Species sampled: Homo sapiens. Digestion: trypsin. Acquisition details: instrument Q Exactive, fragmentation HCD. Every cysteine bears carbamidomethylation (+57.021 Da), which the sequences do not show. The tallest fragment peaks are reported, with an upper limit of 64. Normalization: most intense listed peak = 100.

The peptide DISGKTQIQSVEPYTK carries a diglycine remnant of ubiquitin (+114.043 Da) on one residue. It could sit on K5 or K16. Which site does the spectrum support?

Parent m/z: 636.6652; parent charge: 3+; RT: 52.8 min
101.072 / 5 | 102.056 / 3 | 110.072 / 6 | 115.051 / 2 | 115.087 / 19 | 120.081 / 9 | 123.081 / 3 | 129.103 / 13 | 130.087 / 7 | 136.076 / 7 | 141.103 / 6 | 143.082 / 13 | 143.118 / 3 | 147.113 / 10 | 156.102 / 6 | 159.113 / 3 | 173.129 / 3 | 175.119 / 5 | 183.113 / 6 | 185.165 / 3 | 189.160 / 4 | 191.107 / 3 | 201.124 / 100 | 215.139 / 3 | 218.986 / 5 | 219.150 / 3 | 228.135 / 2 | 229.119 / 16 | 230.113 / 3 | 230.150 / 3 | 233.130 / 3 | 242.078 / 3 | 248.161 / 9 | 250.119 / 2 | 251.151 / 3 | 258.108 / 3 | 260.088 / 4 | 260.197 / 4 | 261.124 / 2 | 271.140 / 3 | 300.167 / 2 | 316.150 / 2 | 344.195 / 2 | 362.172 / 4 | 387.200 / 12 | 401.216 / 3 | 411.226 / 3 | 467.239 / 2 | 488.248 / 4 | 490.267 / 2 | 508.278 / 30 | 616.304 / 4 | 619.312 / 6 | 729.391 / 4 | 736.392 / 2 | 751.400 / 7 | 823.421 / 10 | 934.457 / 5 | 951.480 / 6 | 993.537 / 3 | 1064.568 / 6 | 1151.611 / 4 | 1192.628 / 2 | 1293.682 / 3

The site is K5, and the peptide is written DISGK[GG]TQIQSVEPYTK. The assignment to K5 agrees with y1 at 147.113, y4 at 508.278 and y7 at 823.421, while the assignment to K16 does not.

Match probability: 99%
Ion assignments:
101.07 immonium Q
102.06 immonium E
129.10 y1-H2O
130.09 y1-NH3
136.08 immonium Y
147.11 y1
201.12 a2
229.12 b2
230.11 int(TQ)
230.15 y2-H2O
233.13 int(PY-CO)
248.16 y2
261.12 int(PY)
300.17 int(GK[GG])
316.15 b3
344.20 int(K[GG]T)
362.17 int(PYT)
387.20 int(SGK[GG])
401.22 int(GK[GG]T)
411.23 y3
467.24 y8-H2O++
488.25 int(SGK[GG]T)
490.27 y4-H2O
508.28 y4
619.31 y5-H2O
736.39 y6
823.42 y7
934.46 y8-NH3
951.48 y8
1064.57 y9
1192.63 y10
1293.68 y11